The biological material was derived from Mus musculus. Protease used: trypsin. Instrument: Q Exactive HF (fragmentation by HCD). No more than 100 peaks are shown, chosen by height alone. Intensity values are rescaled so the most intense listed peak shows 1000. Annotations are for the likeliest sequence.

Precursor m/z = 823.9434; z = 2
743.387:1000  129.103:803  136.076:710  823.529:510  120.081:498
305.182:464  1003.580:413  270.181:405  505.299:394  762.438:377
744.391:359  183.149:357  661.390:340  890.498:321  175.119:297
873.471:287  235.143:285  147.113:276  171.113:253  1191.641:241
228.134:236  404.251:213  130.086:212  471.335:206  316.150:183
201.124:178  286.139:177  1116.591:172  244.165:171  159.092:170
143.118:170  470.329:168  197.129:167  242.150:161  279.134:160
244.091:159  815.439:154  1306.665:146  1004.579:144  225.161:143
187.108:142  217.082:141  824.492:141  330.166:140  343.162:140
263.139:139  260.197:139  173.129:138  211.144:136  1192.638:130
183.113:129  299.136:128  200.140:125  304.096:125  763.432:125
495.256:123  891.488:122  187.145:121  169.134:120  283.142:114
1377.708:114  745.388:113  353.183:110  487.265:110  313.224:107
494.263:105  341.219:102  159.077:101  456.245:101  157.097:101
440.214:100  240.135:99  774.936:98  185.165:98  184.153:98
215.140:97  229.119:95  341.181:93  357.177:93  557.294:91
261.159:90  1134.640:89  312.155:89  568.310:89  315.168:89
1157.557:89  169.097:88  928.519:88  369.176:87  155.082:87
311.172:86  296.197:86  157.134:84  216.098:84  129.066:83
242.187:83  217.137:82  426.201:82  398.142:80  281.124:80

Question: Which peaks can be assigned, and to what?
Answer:
- y1-H2O+, 129.103
- y1-NH3+, 130.086
- a2+, 143.118
- y1+, 147.113
- b2+, 171.113
- int. GVA, 228.134
- a3+, 242.187
- int. ADG, 244.091
- b3+, 270.181
- int. VAD, 286.139
- int. DGM, 304.096
- y3+, 305.182
- a4+, 313.224
- b4+, 341.219
- int. GVAD, 343.162
- y4+, 404.251
- b5+, 456.245
- b6-H2O+, 495.256
- y5+, 505.299
- y7+, 661.390
- y8+, 762.438
- y9-NH3+, 873.471
- y9+, 890.498
- y10+, 1003.580
- y10+ isotope, 1004.579
- y12+, 1191.641
- y12+ isotope, 1192.638
- y13+, 1306.665
- y14+, 1377.708

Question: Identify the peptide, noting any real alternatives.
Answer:
- LGVADGMLQTGVTVGTK - secure, 99%

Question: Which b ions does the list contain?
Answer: b2, b3, b4 and b5.

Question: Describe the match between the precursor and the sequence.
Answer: Since the calculated m/z is 823.9427, the error works out to +0.8 ppm.

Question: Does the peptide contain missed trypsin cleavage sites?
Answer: Missed cleavages: none.

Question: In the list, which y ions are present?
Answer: y1, y3, y4, y5, y7, y8, y9, y10, y12, y13 and y14.